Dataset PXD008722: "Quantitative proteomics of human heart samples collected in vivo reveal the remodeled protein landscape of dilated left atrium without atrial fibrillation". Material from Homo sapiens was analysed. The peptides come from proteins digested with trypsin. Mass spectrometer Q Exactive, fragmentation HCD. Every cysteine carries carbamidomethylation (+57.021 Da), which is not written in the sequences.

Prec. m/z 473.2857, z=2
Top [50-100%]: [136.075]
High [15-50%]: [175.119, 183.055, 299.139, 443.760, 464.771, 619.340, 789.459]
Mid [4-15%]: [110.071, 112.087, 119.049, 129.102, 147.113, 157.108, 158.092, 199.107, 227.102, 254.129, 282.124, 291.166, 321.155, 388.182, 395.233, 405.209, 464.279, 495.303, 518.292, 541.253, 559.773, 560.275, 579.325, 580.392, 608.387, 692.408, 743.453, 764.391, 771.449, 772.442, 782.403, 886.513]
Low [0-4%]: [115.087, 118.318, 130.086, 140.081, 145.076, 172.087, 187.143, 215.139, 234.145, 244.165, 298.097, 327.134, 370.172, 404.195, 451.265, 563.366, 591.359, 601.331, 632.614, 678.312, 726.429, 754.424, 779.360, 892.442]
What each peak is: 175.119 = y1 +R, 451.265 = y3 +LY, 579.325 = y4 +Q, 692.408 = y5 +L, 789.459 = y6 +P, 395.233 = y6^2+, 495.303 = b4, 608.387 = b5 +L, 771.449 = b6 +Y, 157.108 = y1-18, 158.092 = y1-17, 321.155 = y2-17, 591.359 = b5-17, 754.424 = b6-17, 580.392 = a5, 743.453 = a6, 464.279 = parent-18^2+, 464.771 = parent-17^2+, 112.087 = R-17 immonium, 136.075 = Y immonium
Best hit: RPLQLYR 99%
Calculated mass: 944.5556 Da
Mass error: +1.3 ppm
Cleavages seen: 6 of 6
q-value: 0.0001
Protein's organism: Homo sapiens
Observed mass: 944.557 Da
Residues the ladder does not order: none
Another precursor seems to contribute: YYTLNGSK/2 at m/z 473.24, with 147.113 = y1, 234.145 = y2, 291.166 = y3, 327.134 = b2, 405.209 = y4, 518.292 = y5, 619.340 = y6, 782.403 = y7